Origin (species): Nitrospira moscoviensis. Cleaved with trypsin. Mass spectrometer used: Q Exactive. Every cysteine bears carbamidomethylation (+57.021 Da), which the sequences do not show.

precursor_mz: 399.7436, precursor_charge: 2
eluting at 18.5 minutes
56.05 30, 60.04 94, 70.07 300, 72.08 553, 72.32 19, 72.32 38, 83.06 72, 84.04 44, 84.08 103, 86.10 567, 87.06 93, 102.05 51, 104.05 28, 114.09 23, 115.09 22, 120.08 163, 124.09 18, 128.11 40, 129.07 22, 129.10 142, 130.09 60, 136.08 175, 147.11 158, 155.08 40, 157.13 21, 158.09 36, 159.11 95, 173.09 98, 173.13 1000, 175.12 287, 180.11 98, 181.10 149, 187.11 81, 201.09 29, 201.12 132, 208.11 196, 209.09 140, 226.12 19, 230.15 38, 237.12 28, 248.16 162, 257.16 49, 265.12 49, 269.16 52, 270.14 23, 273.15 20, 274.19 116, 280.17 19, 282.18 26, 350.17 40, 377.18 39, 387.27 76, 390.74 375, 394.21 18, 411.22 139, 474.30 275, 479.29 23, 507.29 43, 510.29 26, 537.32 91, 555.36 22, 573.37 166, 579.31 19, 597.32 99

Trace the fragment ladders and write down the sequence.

The precursor's neutral mass is 797.473 Da, given m/z 399.7436 and charge 2+.

y ladder from the C-terminus, baseline water + proton = 19.018:
y1 175.12: +156.10 = R
y2 274.19: +99.07 = V
y3 387.27: +113.08 = L/I
y4 474.30: +87.03 = S
y5 573.37: +99.07 = V
Difference between MH+ and the last y ion: 225.11 = a gap consistent with P + Q

The steps fix (225.11 Da)VSLVR, where a mass stands for residues that they leave open. Read L as L or I.

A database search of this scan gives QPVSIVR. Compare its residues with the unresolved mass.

The gap of 225.11 is QP, calculated 225.111.
Peptide mass: 797.476 Da (calculated).

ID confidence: 99%
Marked peaks: Imm-S (60.04), Imm-P (70.07), Imm-V (72.08), Imm-Q-NH3 (84.04), Imm-L/I (86.10), y1-NH3 (158.09), internal-VS-CO (159.11), internal-SI-CO (173.13), y1 (175.12), internal-VS (187.11), internal-SI (201.12), b2-H2O (208.11), b2-NH3 (209.09), b2 (226.12), y2-NH3 (257.16), y2 (274.19), y3 (387.27), precursor-H2O++ (390.74), b4-H2O (394.21), y4 (474.30), b5-H2O (507.29), y5-H2O (555.36), y5 (573.37)